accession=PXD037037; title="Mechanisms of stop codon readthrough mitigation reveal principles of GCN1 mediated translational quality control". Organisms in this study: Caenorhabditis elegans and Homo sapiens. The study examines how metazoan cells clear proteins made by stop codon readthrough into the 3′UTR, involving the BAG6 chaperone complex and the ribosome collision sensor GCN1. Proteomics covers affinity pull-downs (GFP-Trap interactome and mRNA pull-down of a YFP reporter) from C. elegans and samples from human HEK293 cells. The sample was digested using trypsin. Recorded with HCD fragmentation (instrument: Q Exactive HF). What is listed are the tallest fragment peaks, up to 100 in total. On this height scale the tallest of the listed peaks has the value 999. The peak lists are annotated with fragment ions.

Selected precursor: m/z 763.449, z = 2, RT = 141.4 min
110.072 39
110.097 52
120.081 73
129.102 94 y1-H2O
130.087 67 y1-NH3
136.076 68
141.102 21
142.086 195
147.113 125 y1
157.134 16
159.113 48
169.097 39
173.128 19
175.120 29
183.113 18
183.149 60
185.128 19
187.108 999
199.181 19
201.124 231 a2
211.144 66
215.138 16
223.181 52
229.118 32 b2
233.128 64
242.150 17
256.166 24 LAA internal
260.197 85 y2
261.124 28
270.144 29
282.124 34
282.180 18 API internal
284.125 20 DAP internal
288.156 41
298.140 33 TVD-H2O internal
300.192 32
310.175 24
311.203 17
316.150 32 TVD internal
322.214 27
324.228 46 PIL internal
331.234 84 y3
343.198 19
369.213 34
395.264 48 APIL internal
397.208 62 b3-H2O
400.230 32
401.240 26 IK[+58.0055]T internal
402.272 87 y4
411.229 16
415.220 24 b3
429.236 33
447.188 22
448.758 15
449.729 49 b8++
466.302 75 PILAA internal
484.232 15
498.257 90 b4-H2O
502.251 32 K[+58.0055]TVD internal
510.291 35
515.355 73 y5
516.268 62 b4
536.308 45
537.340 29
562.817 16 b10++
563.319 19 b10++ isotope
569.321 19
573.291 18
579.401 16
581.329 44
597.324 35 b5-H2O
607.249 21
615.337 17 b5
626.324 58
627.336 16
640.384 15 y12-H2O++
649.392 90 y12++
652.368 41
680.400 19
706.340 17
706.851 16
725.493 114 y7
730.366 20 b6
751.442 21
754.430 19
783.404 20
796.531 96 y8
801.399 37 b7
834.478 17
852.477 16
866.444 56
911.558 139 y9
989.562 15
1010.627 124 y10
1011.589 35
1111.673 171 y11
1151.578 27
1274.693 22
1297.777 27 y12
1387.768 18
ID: DIK[+58.0055]TVDAPILAAIK, 0.75